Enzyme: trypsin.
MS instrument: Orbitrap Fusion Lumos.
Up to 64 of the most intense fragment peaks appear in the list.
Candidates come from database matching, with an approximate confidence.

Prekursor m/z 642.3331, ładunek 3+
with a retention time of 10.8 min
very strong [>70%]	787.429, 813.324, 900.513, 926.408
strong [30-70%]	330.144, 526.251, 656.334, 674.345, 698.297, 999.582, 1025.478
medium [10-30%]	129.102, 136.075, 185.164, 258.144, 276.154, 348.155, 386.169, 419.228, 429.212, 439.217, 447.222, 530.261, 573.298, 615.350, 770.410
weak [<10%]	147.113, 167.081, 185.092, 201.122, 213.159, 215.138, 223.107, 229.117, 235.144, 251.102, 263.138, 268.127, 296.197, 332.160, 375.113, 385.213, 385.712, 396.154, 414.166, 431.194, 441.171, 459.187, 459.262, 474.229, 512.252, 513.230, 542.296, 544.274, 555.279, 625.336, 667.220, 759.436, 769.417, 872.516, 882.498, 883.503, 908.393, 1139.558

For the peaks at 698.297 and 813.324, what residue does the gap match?
They sit 115.027 apart, and that matches aspartate (D) (residue mass 115.027).

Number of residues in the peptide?
18 residues in total.

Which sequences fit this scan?
KSGNSVTLLVLDGDSYEK (confidence 99%)

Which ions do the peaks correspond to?
129.102 (y1-H2O), 136.075 (imm Y), 147.113 (y1), 185.164 (int LV-CO), 201.122 (int VT), 213.159 (int LV), 215.138 (int TL), 223.107 (int SY-CO), 229.117 (int LD), 251.102 (int SY), 258.144 (y2-H2O), 276.154 (y2), 375.113 (int DGDS), 385.213 (b8-H2O++), 439.217 (y3), 474.229 (b5), 526.251 (y4), 573.298 (b6), 656.334 (b7-H2O), 674.345 (b7), 698.297 (y6), 759.436 (a8), 769.417 (b8-H2O), 770.410 (b8-NH3), 787.429 (b8), 813.324 (y7), 872.516 (a9), 882.498 (b9-H2O), 900.513 (b9), 908.393 (y8-H2O), 926.408 (y8), 999.582 (b10), 1025.478 (y9)

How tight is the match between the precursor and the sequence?
Calculation gives m/z 642.3336, hence an error of -0.8 ppm.

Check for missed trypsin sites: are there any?
Missed cleavages: 1; C-terminal to K1.

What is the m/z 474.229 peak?
The peak at m/z 474.229 is assigned to b5, which represents the first 5 residues (KSGNS), charge 1+.

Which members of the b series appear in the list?
b5, b6, b7, b8, b9 and b10.